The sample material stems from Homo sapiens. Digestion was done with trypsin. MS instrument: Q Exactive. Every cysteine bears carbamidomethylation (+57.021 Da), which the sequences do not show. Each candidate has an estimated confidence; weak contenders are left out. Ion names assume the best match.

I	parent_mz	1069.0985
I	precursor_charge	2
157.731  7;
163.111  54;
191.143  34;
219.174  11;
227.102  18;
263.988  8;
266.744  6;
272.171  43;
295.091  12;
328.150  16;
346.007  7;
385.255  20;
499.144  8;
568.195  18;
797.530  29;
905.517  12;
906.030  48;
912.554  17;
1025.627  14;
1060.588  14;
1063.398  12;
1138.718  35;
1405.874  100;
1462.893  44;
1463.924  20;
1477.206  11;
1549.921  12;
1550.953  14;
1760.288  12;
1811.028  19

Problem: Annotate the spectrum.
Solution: 272.171 y2 +PR; 385.255 y3 +L; 797.530 y7; 912.554 y8 +D; 1025.627 y9 +I; 1138.718 y10 +L; 1405.874 y13 +PGL; 1462.893 y14 +G; 1549.921 y15 +S; 905.517 y17++ +PY; 227.102 b2 +PE; 328.150 b3 +T; 1060.588 precursor-NH3++

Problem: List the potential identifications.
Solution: PETPYSGPGLLIDSLVLLPR
Posterior probability: 0.99

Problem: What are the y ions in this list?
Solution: y2, y3, y7, y8, y9, y10, y13, y14, y15 and y17.

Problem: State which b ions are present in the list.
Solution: b2 and b3.

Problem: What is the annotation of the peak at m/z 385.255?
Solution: The signal at m/z 385.255 corresponds to y3, namely the last 3 residues (LPR), charge 1+.

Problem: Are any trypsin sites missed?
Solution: No missed cleavages.